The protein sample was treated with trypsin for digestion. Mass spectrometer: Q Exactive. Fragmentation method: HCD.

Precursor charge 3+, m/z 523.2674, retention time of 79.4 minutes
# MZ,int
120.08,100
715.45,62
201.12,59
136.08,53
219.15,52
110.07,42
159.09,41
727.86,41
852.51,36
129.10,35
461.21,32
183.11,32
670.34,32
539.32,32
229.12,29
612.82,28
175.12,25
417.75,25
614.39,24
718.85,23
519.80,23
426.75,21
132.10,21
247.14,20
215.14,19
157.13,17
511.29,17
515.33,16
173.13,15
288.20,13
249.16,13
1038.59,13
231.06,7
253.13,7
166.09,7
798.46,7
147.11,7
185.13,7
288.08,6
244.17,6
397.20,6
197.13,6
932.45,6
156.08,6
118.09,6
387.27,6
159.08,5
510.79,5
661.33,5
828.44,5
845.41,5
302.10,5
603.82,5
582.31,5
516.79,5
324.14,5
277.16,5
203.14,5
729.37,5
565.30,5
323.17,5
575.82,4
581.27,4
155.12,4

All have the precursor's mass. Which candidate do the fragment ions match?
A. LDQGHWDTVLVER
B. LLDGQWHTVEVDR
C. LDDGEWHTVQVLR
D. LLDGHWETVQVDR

C = LDDGEWHTVQVLR.

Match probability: 99%
Interpreted peaks: [(175.12, "y1"), (288.20, "y2"), (387.27, "y3"), (515.33, "y4"), (614.39, "y5"), (715.45, "y6"), (852.51, "y7"), (426.75, "y7^2"), (1038.59, "y8"), (519.80, "y8^2"), (612.82, "y10^2"), (670.34, "y11^2"), (727.86, "y12^2"), (229.12, "b2"), (417.75, "y7-H2O^2"), (510.79, "y8-H2O^2"), (511.29, "y8-NH3^2"), (603.82, "y10-H2O^2"), (661.33, "y11-H2O^2"), (718.85, "y12-H2O^2"), (201.12, "a2"), (231.06, "int(DD)"), (288.08, "int(DDG)"), (302.10, "int(DGE)"), (324.14, "int(WH)"), (110.07, "imm H"), (159.09, "imm W")]